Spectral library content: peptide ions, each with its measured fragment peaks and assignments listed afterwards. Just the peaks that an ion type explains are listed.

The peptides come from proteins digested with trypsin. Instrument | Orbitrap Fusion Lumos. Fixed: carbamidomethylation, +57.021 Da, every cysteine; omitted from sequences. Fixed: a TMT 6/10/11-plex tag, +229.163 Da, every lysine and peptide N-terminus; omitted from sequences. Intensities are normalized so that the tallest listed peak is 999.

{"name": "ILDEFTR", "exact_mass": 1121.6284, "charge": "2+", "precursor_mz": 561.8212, "MZ": [102.055, 112.087, 120.080, 158.092, 175.118, 229.118, 230.169, 231.112, 249.123, 259.140, 276.166, 277.118, 315.259, 343.254, 358.161, 382.182, 392.145, 423.234, 456.338, 534.266, 552.277, 571.365, 667.304, 672.413, 700.407, 780.388, 819.482, 847.476], "RelativeIntensity": [53, 36, 335, 180, 832, 152, 999, 64, 86, 290, 79, 71, 305, 558, 94, 54, 76, 264, 328, 100, 934, 959, 111, 155, 799, 303, 186, 303], "ion": ["imm E", "imm R-17", "imm F", "y1-17", "y1", "int LD", "intact tag", "int FT-18", "int FT", "y2-17", "y2", "int EF", "a1", "b1", "int LDE", "y6-17(2+)", "int DEF", "y3", "b2", "y4-18", "y4", "b3", "y5", "a4", "b4", "y6", "a5", "b5"]}
Est. probability: 95%

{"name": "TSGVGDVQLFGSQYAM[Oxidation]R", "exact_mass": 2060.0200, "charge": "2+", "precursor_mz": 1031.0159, "MZ": [175.118, 230.170, 303.222, 331.218, 475.271, 546.344, 574.340, 746.388, 764.366, 845.459, 911.435, 973.517, 999.019, 1086.600, 1233.658, 1251.648], "RelativeIntensity": [283, 773, 238, 306, 301, 166, 182, 999, 149, 158, 108, 311, 204, 123, 111, 357], "ion": ["y1", "intact tag", "a1", "b1", "b3", "a4", "b4", "b6", "y7-64", "b7", "y8-64", "b8", "parent-64(2+)", "b9", "b10", "y11-64"]}
Est. probability: 99%